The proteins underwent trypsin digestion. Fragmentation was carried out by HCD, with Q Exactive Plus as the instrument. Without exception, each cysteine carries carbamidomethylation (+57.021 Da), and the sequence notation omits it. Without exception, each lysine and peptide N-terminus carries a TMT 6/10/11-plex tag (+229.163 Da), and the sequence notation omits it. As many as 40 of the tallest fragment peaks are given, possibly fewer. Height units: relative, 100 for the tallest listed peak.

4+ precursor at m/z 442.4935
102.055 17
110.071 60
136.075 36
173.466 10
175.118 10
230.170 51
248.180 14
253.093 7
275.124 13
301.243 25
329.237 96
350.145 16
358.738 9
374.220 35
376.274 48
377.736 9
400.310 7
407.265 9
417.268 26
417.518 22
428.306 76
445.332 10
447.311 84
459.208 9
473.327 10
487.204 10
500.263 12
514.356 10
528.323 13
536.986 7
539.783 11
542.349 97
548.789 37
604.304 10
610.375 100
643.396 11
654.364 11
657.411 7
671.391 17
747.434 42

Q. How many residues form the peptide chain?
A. It has 11 residues.

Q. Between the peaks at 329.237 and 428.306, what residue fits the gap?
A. Peak-to-peak difference 99.069; matches valine (V), residue mass 99.068.

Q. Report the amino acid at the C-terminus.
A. Lysine, i.e. K.

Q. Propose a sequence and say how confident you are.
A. VVNEPN[+0.9840]HHYAK [0.95]

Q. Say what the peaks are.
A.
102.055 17 immonium E
110.071 60 immonium H
136.075 36 immonium Y
173.466 10 n/a
175.118 10 n/a
230.170 51 tag ion
248.180 14 n/a
253.093 7 internal N[+0.9840]H
275.124 13 internal HH
301.243 25 a1
329.237 96 b1
350.145 16 internal PN[+0.9840]H
358.738 9 n/a
374.220 35 y4 2+
376.274 48 y1
377.736 9 n/a
400.310 7 a2
407.265 9 n/a
417.268 26 n/a
417.518 22 n/a
428.306 76 b2
445.332 10 n/a
447.311 84 y2
459.208 9 n/a
473.327 10 n/a
487.204 10 internal PN[+0.9840]HH
500.263 12 y6 2+
514.356 10 a3
528.323 13 n/a
536.986 7 n/a
539.783 11 n/a
542.349 97 b3
548.789 37 y7 2+
604.304 10 y8-H2O 2+
610.375 100 y3
643.396 11 a4
654.364 11 b4-NH3
657.411 7 n/a
671.391 17 b4
747.434 42 y4

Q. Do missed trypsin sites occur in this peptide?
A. None.

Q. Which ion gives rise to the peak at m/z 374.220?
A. Ion y4 2+ is the peak at m/z 374.220: the last 4 residues (HYAK), charge 2+.

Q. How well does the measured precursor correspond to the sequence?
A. Calculated m/z: 442.4952; error: -3.9 ppm.